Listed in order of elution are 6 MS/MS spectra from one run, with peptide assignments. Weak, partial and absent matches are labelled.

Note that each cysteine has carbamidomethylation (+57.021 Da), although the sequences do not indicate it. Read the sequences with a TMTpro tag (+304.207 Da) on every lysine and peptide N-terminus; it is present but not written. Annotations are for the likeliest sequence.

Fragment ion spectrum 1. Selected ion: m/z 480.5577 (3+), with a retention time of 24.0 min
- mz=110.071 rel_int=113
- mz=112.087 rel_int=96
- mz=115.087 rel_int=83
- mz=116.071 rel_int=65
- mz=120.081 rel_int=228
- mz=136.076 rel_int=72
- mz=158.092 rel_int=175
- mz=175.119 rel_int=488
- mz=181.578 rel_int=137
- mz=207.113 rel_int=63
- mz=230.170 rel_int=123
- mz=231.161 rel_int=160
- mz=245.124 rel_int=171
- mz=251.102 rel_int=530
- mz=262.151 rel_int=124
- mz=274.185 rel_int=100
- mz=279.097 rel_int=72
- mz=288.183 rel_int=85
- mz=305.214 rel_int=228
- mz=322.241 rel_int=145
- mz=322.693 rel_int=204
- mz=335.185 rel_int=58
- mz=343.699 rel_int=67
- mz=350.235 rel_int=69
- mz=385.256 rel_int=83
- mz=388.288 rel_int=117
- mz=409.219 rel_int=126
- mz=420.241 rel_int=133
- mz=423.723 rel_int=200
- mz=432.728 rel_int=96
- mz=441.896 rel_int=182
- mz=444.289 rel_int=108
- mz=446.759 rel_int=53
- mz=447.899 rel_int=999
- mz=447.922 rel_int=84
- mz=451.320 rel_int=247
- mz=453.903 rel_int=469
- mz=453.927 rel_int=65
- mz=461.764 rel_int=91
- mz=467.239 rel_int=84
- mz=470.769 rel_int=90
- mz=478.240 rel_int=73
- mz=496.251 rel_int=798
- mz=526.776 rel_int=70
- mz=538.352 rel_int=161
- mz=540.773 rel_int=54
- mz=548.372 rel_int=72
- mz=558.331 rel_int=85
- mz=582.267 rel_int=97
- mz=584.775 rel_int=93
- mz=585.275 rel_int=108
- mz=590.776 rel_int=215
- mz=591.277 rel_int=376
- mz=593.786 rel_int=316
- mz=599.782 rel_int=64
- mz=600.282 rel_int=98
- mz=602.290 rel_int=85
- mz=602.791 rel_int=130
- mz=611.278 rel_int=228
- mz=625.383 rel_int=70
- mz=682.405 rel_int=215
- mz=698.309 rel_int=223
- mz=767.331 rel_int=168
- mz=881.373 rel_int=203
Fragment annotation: 112.087: imm R-NH3, 120.081: imm F, 158.092: y1-NH3, 175.119: y1, 231.161: b1^2, 245.124: y2-NH3, 262.151: y2, 288.183: b2^2, 305.214: intact tag, 322.693: b3-H3PO4^2, 409.219: y3, 423.723: b5-H3PO4^2, 447.899: precursor-H3PO4^3, 467.239: b6-H3PO4^2, 478.240: y4-H2O, 496.251: y4, 540.773: b7-H3PO4^2, 558.331: b2-NH3, 611.278: y5, 698.309: y6, 767.331: y7-H3PO4, 881.373: y8-H3PO4
Likeliest peptide: RNS[+79.9663]SDSFSR 0.98
PTMs: phosphorylation on S3
Bonds covered: 8 of 8
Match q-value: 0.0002
Protein: Tetratricopeptide repeat protein 14 (Ttc14, Q9CSP9)

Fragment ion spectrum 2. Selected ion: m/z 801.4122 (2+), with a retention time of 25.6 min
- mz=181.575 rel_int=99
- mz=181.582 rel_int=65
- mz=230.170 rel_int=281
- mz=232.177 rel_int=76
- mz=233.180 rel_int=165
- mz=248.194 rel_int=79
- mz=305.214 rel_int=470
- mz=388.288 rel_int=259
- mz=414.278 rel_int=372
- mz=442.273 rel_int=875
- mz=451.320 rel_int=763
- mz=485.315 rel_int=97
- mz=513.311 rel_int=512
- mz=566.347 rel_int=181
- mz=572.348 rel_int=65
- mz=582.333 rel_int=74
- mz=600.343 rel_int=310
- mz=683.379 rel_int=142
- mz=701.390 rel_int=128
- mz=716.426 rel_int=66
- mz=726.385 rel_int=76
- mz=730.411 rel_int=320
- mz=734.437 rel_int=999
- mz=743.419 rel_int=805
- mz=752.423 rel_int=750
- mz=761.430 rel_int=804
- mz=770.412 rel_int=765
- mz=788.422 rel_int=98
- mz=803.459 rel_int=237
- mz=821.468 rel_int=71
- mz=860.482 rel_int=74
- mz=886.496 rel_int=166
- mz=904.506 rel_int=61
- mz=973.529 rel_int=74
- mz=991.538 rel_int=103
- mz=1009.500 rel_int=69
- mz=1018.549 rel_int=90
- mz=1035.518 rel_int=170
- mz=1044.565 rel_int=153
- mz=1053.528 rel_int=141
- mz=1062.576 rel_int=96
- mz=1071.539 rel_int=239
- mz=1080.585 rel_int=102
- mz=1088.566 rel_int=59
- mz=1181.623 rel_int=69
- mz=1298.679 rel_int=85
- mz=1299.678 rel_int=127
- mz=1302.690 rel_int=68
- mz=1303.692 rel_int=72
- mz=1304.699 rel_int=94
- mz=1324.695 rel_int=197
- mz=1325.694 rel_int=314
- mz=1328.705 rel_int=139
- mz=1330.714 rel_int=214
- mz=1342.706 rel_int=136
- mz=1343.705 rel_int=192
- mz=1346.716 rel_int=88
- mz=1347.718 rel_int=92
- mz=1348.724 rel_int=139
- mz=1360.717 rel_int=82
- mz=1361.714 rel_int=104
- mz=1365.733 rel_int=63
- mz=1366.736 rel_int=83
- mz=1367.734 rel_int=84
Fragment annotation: 305.214: intact tag, 414.278: a1, 442.273: b1, 451.320: y1, 485.315: a2, 513.311: b2, 566.347: y2, 572.348: a3, 582.333: b3-H2O, 600.343: b3, 683.379: b4-H2O, 701.390: b4, 716.426: y4-H2O, 734.437: y4, 752.423: precursor-H3PO4^2, 770.412: b5-H3PO4, 803.459: y5-H3PO4, 904.506: y6-H3PO4, 991.538: y7-H3PO4, 1053.528: b8-H3PO4, 1062.576: y8-H3PO4
Likeliest peptide: HASTS[+79.9663]PADK 0.98
PTMs: phosphorylation on S5
Bonds covered: 7 of 8
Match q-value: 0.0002
Protein: E3 ubiquitin-protein ligase UBR4 (Ubr4, A2AN08)

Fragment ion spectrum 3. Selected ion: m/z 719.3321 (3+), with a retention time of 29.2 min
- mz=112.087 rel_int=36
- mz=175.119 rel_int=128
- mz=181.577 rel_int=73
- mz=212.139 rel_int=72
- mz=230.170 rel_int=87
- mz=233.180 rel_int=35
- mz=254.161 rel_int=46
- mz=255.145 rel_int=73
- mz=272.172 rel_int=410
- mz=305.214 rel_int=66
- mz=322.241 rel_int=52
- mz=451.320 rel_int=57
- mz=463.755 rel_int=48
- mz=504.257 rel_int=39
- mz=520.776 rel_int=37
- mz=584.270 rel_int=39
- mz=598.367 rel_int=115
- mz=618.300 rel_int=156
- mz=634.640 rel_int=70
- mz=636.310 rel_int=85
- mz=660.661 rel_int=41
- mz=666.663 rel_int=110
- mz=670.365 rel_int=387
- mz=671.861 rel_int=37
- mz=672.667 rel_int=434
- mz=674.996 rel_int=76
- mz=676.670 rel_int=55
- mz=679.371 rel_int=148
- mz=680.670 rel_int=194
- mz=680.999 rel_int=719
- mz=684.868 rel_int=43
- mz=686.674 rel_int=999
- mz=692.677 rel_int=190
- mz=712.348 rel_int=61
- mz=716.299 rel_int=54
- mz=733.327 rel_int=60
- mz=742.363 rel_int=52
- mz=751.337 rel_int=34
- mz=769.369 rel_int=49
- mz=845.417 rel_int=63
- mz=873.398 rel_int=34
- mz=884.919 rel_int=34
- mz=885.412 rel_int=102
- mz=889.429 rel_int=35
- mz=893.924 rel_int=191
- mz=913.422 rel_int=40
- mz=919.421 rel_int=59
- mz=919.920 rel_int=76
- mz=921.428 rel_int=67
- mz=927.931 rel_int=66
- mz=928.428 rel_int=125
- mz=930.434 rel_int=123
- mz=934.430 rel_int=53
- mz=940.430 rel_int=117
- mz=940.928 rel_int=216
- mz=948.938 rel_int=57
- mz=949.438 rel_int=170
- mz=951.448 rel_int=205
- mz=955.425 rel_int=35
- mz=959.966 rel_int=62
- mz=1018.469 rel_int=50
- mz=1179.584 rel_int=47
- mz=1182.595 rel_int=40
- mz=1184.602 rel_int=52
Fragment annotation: 112.087: imm R-NH3, 175.119: y1, 254.161: y2-H2O, 255.145: y2-NH3, 272.172: y2, 305.214: intact tag, 463.755: b6^2, 504.257: y4-H3PO4, 520.776: b7^2, 618.300: y5-H3PO4, 686.674: precursor-H3PO4^3, 712.348: b10-NH3^2, 733.327: y6-H3PO4, 769.369: b11-NH3^2, 889.429: y7-H3PO4, 893.924: b13-H3PO4^2, 1018.469: y8-H3PO4
Likeliest peptide: SSSFGRNERDNYS[+79.9663]PR 0.99
PTMs: phosphorylation on S13
Bonds covered: 4 of 14
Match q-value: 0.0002
Protein: MKIAA3013 protein (Scaf11, Q6ZPE9)

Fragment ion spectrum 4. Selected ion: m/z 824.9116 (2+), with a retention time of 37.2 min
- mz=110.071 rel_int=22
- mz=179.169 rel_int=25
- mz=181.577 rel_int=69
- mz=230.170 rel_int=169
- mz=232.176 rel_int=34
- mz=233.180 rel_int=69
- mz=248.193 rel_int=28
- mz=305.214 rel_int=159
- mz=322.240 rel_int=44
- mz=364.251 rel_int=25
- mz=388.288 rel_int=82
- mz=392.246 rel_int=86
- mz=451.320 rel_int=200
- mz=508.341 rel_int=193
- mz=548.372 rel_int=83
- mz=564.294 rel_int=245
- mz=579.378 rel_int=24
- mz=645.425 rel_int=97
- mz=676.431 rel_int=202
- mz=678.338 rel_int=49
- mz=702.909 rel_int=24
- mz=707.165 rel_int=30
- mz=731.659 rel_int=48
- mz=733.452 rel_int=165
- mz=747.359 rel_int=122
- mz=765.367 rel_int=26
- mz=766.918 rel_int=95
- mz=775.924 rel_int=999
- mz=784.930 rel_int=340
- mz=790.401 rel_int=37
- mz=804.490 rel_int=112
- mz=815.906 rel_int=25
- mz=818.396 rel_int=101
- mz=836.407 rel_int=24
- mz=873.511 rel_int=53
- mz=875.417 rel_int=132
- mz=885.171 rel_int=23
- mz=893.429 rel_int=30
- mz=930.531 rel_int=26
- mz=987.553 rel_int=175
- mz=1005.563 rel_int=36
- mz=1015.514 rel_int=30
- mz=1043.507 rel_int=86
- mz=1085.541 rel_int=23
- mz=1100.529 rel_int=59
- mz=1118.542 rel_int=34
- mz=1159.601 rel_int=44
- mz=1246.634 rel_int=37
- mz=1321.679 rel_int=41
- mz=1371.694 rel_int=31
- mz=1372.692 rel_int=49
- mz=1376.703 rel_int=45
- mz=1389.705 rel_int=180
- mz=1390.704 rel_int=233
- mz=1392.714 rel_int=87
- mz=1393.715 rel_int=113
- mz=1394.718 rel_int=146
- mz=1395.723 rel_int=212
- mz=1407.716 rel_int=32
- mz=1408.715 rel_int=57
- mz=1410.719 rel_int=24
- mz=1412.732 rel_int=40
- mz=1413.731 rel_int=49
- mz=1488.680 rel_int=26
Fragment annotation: 305.214: intact tag, 364.251: a1, 392.246: b1, 451.320: y1, 508.341: y2, 564.294: b3, 579.378: y3, 676.431: y4, 678.338: b5, 733.452: y5, 747.359: b6-H3PO4, 775.924: precursor-H3PO4^2, 804.490: y6, 815.906: precursor-H2O^2, 818.396: b7-H3PO4, 873.511: y7-H3PO4, 875.417: b8-H3PO4, 930.531: y8-H3PO4, 987.553: y9-H3PO4, 1043.507: b10-H3PO4, 1100.529: b11-H3PO4, 1159.601: y11-H3PO4
Likeliest peptide: SGDGGS[+79.9663]AGPAGK 0.99
PTMs: phosphorylation on S6
Bonds covered: 9 of 11
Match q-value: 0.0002
Protein: Protein CDV3 (Cdv3, Q4VAA2)

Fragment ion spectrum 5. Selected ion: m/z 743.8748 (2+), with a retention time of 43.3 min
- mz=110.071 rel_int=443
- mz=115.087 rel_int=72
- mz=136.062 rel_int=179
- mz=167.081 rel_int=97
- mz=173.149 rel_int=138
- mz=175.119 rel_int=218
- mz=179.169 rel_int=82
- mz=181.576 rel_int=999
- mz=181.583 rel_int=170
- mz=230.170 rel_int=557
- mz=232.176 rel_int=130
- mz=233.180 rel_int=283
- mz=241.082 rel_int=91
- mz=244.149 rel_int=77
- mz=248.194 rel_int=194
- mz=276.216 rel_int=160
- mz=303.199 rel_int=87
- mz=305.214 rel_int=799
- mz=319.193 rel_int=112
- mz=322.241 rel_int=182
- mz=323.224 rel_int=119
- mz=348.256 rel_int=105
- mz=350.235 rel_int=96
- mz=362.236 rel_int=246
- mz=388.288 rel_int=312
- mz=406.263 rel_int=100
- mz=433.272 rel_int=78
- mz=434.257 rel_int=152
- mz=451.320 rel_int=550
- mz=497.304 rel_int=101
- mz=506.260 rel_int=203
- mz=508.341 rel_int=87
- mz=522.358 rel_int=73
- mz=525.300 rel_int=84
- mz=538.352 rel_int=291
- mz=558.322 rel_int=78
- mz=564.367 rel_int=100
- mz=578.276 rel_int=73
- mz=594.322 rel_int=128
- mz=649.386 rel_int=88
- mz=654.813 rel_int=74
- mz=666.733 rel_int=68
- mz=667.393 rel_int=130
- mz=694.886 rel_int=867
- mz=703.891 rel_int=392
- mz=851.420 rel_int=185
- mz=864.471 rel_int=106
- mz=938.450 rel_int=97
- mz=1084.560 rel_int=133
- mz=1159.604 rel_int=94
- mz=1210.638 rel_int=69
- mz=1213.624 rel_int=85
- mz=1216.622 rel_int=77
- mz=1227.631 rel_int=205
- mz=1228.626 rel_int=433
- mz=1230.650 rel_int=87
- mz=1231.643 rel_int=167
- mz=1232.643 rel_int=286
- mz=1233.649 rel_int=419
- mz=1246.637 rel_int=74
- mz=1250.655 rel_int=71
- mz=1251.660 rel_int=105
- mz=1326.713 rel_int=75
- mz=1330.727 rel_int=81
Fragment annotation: 305.214: intact tag, 362.236: b1, 451.320: y1, 497.304: a2, 525.300: b2, 538.352: y2, 594.322: b3-H3PO4, 649.386: y3-H2O, 667.393: y3, 694.886: precursor-H3PO4^2, 851.420: b5-H3PO4, 864.471: y5-H3PO4, 938.450: b6-H3PO4
Likeliest peptide: GYS[+79.9663]QESK 0.99
PTMs: phosphorylation on S3
Bonds covered: 5 of 6
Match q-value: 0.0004
Protein: G-rich sequence factor 1 (Grsf1, Q8C5Q4)

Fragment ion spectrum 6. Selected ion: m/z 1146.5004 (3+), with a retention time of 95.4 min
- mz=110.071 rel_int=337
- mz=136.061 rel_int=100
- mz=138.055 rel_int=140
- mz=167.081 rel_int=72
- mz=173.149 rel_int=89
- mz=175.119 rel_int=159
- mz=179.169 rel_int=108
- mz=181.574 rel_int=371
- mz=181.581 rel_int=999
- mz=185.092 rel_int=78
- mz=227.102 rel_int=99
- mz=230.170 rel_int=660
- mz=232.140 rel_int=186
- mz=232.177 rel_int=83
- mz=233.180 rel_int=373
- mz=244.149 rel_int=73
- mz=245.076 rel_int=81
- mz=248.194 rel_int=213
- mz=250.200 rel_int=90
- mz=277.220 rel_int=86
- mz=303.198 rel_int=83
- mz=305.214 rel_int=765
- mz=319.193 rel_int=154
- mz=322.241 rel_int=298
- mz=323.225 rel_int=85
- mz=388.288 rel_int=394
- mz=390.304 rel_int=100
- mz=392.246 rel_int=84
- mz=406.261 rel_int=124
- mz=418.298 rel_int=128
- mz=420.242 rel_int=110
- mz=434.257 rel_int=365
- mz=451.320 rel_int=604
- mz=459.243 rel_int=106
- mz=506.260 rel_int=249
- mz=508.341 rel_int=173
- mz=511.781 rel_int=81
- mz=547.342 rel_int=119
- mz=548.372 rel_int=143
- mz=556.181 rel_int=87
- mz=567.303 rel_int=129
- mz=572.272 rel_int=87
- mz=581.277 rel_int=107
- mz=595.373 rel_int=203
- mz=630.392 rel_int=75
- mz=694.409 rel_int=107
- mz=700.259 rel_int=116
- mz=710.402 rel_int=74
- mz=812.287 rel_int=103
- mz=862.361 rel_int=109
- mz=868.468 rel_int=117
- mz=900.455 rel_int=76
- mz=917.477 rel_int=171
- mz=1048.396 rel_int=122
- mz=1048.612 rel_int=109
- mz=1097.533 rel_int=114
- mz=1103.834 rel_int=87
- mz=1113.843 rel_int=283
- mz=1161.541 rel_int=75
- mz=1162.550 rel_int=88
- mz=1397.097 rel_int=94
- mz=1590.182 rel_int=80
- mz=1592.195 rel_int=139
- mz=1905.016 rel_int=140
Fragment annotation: 110.071: imm H, 175.119: y1, 232.140: y2, 305.214: intact tag, 406.261: a1, 434.257: b1, 459.243: y8^2, 547.342: b2, 567.303: b7^2, 572.272: y10-H2O^2, 581.277: y10^2, 694.409: b3, 862.361: y15^2, 868.468: b5, 900.455: y8-NH3, 917.477: y8, 1113.843: precursor-H3PO4^3, 1161.541: y10, 1162.550: y10 M+1, 1397.097: y24-H3PO4^2
Likeliest peptide: ELFSSHQWVS[+79.9663]EETCGDEDSLAREEGR 0.35; ELFS[+79.9663]SHQWVSEETCGDEDSLAREEGR 0.30; ELFSS[+79.9663]HQWVSEETCGDEDSLAREEGR 0.20
The peaks do not settle the modification site.
Protein: Tyrosine-protein phosphatase non-receptor type 1 (Ptpn1, P35821)

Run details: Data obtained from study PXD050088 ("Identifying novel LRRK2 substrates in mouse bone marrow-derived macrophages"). The sample analysed here came from Mus musculus. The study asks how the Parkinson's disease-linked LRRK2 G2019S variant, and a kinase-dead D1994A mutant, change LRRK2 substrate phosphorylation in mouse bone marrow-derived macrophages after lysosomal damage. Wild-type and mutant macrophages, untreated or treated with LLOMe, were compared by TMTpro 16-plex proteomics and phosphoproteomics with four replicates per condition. Enzyme: trypsin. Tandem mass spectra were obtained on Orbitrap Eclipse by means of HCD fragmentation.